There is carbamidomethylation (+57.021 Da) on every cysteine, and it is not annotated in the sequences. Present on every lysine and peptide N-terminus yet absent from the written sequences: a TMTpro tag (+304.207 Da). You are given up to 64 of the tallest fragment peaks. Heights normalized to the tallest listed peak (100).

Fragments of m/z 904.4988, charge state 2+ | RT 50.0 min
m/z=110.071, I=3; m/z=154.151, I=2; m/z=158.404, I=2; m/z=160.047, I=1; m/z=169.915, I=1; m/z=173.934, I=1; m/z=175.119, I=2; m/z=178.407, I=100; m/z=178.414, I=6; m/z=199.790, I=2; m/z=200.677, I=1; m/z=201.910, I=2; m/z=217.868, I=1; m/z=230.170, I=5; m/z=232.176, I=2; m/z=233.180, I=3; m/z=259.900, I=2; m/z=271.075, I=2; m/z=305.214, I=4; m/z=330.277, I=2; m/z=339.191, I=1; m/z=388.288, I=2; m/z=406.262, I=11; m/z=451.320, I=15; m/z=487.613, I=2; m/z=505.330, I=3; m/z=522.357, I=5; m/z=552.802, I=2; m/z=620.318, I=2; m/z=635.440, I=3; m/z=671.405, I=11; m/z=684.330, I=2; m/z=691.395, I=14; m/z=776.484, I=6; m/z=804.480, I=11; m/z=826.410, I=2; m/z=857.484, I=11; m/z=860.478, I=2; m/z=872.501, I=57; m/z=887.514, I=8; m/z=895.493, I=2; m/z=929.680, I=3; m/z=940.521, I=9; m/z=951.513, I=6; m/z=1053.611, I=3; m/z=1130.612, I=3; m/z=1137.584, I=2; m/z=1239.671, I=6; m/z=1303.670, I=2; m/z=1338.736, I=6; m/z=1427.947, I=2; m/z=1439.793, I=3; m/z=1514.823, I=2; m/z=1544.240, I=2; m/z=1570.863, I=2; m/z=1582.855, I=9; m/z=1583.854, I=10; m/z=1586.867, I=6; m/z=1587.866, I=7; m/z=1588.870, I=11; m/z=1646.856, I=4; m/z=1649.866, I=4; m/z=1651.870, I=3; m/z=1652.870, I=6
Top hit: TVGEIM(+15.99)WGYK
Chance of being right: 99%
PTMs: oxidation on M6
Calculated mass: 1806.9835 Da
Precursor error: -0.3 ppm
Matched intensity: 44%
Bond coverage: 7 of 9
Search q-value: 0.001
Organism: Homo sapiens
Precursor neutral mass: 1806.983 Da
Residues whose order the peaks leave open: G3-E4, G8-Y9
Explained peaks:
ion	m/z
whole tag	305.214
b1+	406.262
y1+	451.320
b2+	505.330
y3+	671.405
b4+	691.395
a5+	776.484
b5+	804.480
y4+	857.484
p-CH4SO++	872.501
b6-CH4SO+	887.514
p-H2O++	895.493
y5-CH4SO+	940.521
b6+	951.513
y6-CH4SO+	1053.611
b8-CH4SO+	1130.612
b7+	1137.584
y8-CH4SO+	1239.671
y8+	1303.670
y9-CH4SO+	1338.736

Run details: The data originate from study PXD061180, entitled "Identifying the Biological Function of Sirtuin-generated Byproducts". The sample originates from Homo sapiens. Experimental condition: strain: HCT116; material: cell lysate; extract: soluble fraction after 48-58 °C heat gradient; multiplexed treatments: water control, O-acetyl-ADP-ribose, ADP-ribose, nicotinamide, NAD, AMP (1 mM each). Digested with trypsin. Instrument = Orbitrap Fusion Lumos; fragmentation = HCD.